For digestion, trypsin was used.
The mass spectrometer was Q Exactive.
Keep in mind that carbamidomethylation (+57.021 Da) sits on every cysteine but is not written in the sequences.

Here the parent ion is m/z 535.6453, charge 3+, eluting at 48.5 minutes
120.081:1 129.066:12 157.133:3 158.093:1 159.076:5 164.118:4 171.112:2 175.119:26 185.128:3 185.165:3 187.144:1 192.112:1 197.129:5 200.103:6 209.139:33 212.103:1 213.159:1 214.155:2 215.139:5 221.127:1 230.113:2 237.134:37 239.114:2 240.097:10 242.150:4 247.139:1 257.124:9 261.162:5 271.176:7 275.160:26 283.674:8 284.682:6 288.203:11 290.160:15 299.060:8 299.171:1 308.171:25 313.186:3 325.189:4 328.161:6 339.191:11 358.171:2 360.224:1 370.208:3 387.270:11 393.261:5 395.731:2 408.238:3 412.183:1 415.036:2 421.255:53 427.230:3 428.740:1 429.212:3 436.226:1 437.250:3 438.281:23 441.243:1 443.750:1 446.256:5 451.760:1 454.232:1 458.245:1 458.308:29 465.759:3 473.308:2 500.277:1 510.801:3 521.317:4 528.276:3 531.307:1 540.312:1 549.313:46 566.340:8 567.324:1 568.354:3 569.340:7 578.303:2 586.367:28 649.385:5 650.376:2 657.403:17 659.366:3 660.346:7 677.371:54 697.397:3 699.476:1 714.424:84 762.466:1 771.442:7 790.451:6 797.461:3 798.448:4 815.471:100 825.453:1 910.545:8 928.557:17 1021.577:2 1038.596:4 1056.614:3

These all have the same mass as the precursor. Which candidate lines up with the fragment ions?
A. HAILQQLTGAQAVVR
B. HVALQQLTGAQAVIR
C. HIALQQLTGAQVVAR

Answer: B (HVALQQLTGAQAVIR).

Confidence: near certain
Annotated peaks: 129.07 int GA, 157.13 int AL-CO, 158.09 y_1-NH3, 159.08 int TG, 171.11 int VA, 175.12 y_1, 185.13 int AL, 185.17 int VI-CO, 187.14 int LT-CO, 197.13 int LT-H2O, 200.10 int AQ, 209.14 a_2, 212.10 int TGA-H2O, 213.16 int VI, 214.16 int LQ-CO, 215.14 int LT, 230.11 int TGA, 237.13 b_2, 242.15 int LQ, 257.12 int QQ, 271.18 y_2-NH3, 275.16 b_5^2, 288.20 y_2, 290.16 b_3-H2O, 299.17 int QAV, 308.17 b_3, 313.19 int ALQ, 328.16 int GAQA, 339.19 b_6^2, 358.17 int TGAQ, 370.21 int LQQ, 387.27 y_3, 393.26 a_4, 395.73 b_7^2, 408.24 y_8^2, 421.26 b_4, 437.25 b_8-H2O^2, 441.24 int ALQQ, 446.26 b_8^2, 458.31 y_4, 465.76 b_9-H2O^2, 521.32 a_5, 531.31 b_5-H2O, 549.31 b_5, 569.34 y_5-NH3, 586.37 y_5, 649.39 y_12^2, 657.40 y_6, 659.37 b_13^2, 660.35 b_6-NH3, 677.37 b_6, 697.40 y_7-NH3, 714.42 y_7, 762.47 a_7, 790.45 b_7, 797.46 y_8-H2O, 798.45 y_8-NH3, 815.47 y_8, 910.55 y_9-H2O, 928.56 y_9, 1038.60 y_10-H2O, 1056.61 y_10